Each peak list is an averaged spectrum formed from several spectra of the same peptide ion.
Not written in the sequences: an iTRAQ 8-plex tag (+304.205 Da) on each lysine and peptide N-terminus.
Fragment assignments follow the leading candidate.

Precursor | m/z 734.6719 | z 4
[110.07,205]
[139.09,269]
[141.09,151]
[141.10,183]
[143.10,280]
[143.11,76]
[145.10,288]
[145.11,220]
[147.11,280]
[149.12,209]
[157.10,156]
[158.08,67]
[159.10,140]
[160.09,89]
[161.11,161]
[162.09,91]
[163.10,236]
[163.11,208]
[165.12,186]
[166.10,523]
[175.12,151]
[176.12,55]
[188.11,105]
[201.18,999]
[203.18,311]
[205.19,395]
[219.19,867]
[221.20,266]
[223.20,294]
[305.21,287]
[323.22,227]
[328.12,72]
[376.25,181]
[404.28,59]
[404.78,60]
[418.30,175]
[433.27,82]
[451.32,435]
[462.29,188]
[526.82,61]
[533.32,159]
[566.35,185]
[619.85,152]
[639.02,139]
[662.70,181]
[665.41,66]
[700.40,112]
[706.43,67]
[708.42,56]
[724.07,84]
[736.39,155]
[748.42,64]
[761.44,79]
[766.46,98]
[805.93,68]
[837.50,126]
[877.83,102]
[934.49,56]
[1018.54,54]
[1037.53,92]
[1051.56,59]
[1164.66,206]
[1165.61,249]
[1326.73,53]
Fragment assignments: 451.32 y1; 566.35 y2; 665.41 y3; 766.46 y4; 837.50 y5; 376.25 b1; 404.78 b2^2; 462.29 b3^2; 526.82 b4^2; 619.85 b6^2; 639.02 b9^3; 662.70 b10^3; 700.40 b11^3; 724.07 b12^3; 305.21 intact tag
Sequences that fit:
- AKDEADEKDAIATVN[Deamidated]K [confident, 99%]
PTMs: deamidation on N15 | Intensity explained: 20% | Backbone bonds with an ion: 12 of 15 | Protein's organism: Escherichia coli | Stretches of unproven order: A5-D6, E7-D9

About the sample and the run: The sample is from Escherichia coli. Spectra were acquired by HCD fragmentation.